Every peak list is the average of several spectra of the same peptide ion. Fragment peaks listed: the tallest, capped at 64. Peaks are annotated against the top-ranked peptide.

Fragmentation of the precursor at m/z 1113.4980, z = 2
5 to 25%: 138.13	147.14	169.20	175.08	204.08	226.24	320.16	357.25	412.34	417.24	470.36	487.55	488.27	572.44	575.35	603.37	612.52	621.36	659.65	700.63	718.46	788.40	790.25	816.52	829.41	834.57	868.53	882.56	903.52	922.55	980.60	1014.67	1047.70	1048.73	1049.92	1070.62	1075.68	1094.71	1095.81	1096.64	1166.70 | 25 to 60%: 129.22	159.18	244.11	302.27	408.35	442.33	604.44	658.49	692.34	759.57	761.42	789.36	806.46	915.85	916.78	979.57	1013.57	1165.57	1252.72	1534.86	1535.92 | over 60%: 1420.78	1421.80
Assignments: 147.14 y1; 408.35 y3; 658.49 y5; 759.57 y6; 922.55 y7; 979.57 y8; 1094.71 y9; 1165.57 y10; 1252.72 y11; 1420.78 y13; 1534.86 y14; 320.16 b3; 621.36 b5; 692.34 b6; 806.46 b7; 903.52 b8; 129.22 y1-H2O; 302.27 b3-H2O; 488.27 b4-H2O; 603.37 b5-H2O; 788.40 b7-H2O; 789.36 b7-NH3; 159.18 immonium W; 790.25 b7-NH3 isotope; 980.60 y8 isotope; 1166.70 y10 isotope; 1421.80 y13 isotope; 1535.92 y14 isotope
ID: FGDWDANPASADGYTHIFNK - 99%
Mods: none | Chemical formula: C101H136N26O32 | Theoretical neutral mass: 2224.9814 Da | Matched intensity: 54% | Backbone bonds with an ion: 14 of 19 | Order not shown by the fragments: F1-D3, W4-D5, H16-I17, F18-N19

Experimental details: Derived from Zea mays. Fragmented using HCD. Fragments were measured at unit resolution, so match them within 0.5 m/z.